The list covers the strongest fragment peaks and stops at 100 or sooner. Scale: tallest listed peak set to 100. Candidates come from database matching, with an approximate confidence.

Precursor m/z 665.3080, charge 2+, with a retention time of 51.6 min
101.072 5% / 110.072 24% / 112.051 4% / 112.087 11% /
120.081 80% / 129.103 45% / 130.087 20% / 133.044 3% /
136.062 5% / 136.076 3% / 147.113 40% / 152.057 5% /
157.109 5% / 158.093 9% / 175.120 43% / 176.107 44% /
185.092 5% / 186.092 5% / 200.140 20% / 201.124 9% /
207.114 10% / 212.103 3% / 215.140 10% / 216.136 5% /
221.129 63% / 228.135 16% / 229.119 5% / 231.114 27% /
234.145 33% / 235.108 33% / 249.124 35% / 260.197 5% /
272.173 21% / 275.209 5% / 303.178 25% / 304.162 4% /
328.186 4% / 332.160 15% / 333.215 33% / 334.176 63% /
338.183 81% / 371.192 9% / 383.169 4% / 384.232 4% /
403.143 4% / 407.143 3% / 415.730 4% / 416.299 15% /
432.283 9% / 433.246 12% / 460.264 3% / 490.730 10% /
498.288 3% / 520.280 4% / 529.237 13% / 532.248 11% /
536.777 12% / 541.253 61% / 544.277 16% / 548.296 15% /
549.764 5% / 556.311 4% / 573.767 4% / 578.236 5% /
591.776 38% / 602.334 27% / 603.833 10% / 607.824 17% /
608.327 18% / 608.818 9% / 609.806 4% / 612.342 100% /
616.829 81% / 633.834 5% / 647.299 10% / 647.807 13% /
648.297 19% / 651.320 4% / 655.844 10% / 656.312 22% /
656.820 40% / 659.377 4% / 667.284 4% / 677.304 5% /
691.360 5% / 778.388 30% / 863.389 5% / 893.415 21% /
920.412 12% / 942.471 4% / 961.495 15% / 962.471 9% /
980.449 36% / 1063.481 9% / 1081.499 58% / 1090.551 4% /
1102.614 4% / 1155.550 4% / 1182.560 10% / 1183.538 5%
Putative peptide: FTTSDSC[+57.0215]DRIK
Chance of being right: 99%
Formula: C54H88N16O21S
Calculated mass: 1328.6031 Da
Intensity explained: 37%
Bond coverage: 9 of 10
Order not shown by the fragments: C7-D8
Annotated peaks: 147.113 y1, 260.197 y2, 416.299 y3, 691.360 y5, 778.388 y6, 893.415 y7, 980.449 y8, 490.730 y8++, 1081.499 y9, 541.253 y9++, 591.776 y10++, 249.124 b2, 129.103 y1-H2O, 130.087 y1-NH3, 1063.481 y9-H2O, 532.248 y9-H2O++, 231.114 b2-H2O, 332.160 b3-H2O, 221.129 a2, 656.312 p-H2O++, 112.087 imm R-NH3, 120.081 imm F, 133.044 imm C(cam)

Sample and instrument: This sample is of Homo sapiens origin. Recorded for this sample: material: cells; extract: HLA class I bound peptides (immunoprecipitation); fraction: SCX fraction 2. The fragmentation method was HCD.